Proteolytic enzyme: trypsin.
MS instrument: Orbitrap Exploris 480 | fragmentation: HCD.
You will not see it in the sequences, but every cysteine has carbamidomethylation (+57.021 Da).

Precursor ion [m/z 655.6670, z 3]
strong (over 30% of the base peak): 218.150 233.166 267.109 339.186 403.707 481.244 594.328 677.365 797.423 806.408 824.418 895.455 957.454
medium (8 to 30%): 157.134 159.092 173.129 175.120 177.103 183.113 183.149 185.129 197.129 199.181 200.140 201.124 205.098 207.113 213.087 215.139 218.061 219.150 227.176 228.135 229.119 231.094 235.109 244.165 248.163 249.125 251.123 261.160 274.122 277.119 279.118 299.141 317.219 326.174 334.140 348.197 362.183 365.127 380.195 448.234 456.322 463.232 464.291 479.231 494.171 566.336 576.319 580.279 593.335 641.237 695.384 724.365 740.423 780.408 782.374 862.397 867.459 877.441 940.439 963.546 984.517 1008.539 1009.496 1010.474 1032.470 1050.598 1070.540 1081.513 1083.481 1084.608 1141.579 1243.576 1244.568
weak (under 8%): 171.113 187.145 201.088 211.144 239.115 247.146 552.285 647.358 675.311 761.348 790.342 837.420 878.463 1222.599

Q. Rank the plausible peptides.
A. HEITLTEALCGFEFVAK
Certainty: very strong
Other contenders: none in contention

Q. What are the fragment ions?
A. {"157.134": "AL-28 internal", "171.113": "VA internal", "177.103": "GF-28 internal", "185.129": "AL internal", "187.145": "IT-28 internal", "197.129": "IT-18 internal", "200.140": "y(2)-18", "201.088": "EA internal", "201.124": "y(2)-17", "205.098": "GF internal", "215.139": "IT internal", "218.061": "CG internal", "218.150": "y(2)", "219.150": "FV-28 internal", "239.115": "a(2)", "247.146": "FV internal", "249.125": "FE-28 internal", "267.109": "b(2)", "274.122": "LC internal", "277.119": "FE internal", "317.219": "y(3)", "334.140": "GFE internal", "339.186": "b(6)-18^2", "348.197": "b(6)^2", "362.183": "b(3)-18", "365.127": "CGF internal", "380.195": "b(3)", "403.707": "b(7)-18^2", "448.234": "b(8)^2", "463.232": "b(4)-18", "464.291": "y(4)", "479.231": "y(8)^2", "481.244": "b(4)", "494.171": "CGFE internal", "566.336": "a(5)", "576.319": "b(5)-18", "593.335": "y(5)", "594.328": "b(5)", "677.365": "b(6)-18", "695.384": "b(6)", "797.423": "y(7)", "806.408": "b(7)-18", "824.418": "b(7)", "867.459": "a(8)", "877.441": "b(8)-18", "895.455": "b(8)", "940.439": "y(8)-17", "957.454": "y(8)", "1008.539": "b(9)", "1070.540": "y(9)", "1141.579": "y(10)"}

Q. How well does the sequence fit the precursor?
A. The calculated m/z comes out at 655.6644, for an error of +4.0 ppm.

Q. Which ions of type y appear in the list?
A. y2, y3, y4, y5, y7, y8, y9 and y10.

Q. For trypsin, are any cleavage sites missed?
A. None present.

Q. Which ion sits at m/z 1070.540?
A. The peak at m/z 1070.540 comes from y(9), that is, the last 9 residues (LCGFEFVAK), charge 1+.